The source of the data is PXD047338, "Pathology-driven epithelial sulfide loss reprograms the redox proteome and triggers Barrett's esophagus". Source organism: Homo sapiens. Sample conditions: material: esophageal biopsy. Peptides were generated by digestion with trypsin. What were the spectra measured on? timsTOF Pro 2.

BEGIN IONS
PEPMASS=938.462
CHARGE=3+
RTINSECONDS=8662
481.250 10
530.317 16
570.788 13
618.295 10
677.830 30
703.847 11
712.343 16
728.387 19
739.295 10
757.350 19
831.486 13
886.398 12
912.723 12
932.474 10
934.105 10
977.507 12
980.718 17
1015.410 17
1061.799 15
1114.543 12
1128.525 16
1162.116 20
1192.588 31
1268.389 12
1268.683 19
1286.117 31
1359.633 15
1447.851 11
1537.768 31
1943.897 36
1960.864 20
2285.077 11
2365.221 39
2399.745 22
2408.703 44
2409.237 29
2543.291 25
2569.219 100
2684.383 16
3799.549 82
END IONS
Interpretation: TLRDIETFYNTSIEEM(ox)PLNVADLI
ID confidence: 60%
Annotation:
530.32 y5
618.30 b10-H2O^2
677.83 b11^2
712.34 b12-H2O^2
728.39 b6
932.47 precursor-H2O^3
1537.77 b13-NH3
2569.22 b22